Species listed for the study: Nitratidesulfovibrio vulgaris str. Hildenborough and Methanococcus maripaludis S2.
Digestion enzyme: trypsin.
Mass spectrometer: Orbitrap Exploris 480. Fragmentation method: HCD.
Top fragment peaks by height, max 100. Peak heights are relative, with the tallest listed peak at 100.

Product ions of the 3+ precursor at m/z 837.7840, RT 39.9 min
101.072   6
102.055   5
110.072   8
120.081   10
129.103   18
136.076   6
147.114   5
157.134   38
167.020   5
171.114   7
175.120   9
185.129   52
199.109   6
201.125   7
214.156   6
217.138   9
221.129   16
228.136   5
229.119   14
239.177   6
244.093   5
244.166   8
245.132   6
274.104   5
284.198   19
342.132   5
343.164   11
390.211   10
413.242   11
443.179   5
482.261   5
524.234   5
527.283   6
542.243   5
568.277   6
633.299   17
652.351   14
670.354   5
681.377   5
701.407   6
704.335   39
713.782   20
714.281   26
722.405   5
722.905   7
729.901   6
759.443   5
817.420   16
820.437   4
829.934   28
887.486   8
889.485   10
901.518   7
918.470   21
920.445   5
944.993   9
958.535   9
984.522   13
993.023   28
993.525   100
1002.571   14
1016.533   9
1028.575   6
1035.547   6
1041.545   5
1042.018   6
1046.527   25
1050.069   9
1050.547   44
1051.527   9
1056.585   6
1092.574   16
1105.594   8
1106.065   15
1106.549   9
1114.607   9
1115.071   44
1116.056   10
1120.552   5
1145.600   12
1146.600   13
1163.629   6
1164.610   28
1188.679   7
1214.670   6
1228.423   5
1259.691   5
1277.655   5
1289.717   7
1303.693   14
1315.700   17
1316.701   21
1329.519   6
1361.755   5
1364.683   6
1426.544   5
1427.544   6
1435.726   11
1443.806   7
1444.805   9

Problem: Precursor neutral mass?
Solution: The neutral mass is 2510.330 Da, from (m/z − 1.00728) × 3.

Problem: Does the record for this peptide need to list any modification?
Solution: No.

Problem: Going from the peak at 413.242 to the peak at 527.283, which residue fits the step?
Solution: The two peaks differ by 114.041; this matches asparagine (N), residue mass 114.043.

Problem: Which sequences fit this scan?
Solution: ALVENPDETVKGLVQTIANEGGTR (prob. 90%)

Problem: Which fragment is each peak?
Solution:
101.072	imm(Q)
102.055	imm(E)
157.134	a2
175.120	y1
185.129	b2
244.093	internal-EGG
284.198	b3
342.132	internal-PDE
343.164	internal-VEN
390.211	y4
413.242	b4
443.179	internal-PDET
527.283	b5
633.299	y6
704.335	y7
722.405	y14^2
722.905	y14^2 isotope
817.420	y8
918.470	y9
993.023	y19^2
1046.527	y10
1145.600	y11
1146.600	y11 isotope
1315.700	y13
1316.701	y13 isotope
1443.806	y14
1444.805	y14 isotope

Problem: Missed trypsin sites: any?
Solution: The enzyme failed to cut after K11, giving a count of 1.